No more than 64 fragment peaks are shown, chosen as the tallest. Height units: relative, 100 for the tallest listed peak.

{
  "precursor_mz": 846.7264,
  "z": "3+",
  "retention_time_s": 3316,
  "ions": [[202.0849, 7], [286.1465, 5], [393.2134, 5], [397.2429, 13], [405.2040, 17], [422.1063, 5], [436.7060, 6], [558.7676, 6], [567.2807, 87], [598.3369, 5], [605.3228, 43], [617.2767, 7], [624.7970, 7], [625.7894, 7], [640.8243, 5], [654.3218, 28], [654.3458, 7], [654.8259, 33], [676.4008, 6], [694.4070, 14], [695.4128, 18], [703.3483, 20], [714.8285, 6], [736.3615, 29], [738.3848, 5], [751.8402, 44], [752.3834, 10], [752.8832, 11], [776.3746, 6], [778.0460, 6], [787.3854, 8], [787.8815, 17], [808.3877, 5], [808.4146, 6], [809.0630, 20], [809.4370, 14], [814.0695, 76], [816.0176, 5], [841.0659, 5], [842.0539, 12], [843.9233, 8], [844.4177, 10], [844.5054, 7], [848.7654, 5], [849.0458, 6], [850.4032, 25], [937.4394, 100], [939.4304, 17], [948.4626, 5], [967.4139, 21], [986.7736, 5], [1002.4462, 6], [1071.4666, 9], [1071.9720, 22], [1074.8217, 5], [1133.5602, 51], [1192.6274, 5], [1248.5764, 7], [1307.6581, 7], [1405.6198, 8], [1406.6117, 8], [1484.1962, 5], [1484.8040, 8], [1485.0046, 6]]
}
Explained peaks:
- y8, 937.4394
- y10²⁺, 567.2807
- p-H3PO4³⁺, 814.0695
- y10, 1133.5602
- y5, 605.3228
- y6, 736.3615
- y7, 850.4032
- y3, 405.2040
- b8, 809.4370
- b7, 694.4070
- b4, 397.2429
- y19²⁺, 1071.4666
- b13+i, 1406.6117
- b13, 1405.6198
- b13-H3PO4, 1307.6581
- y11, 1248.5764
- y11²⁺, 624.7970
- y10-NH3²⁺, 558.7676
- b7-H2O, 676.4008
- b12-H3PO4, 1192.6274
- y2-H2O, 286.1465
First choice: LPSVPTVDSVS[+79.9663]QDPVSNMSITER, 55%; or LPSVPTVDS[+79.9663]VSQDPVSNMSITER, 35%
From protein: Lipopolysaccharide-responsive and beige-like anchor protein (LRBA, P50851); Location: 1777-1799; Organism: Homo sapiens

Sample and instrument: The origin of the sample is Homo sapiens. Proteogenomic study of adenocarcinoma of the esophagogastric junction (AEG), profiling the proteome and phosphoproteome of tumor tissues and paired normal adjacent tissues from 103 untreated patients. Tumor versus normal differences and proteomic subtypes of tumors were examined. Cleaved with trypsin. Measurements were performed with autoflex as the instrument.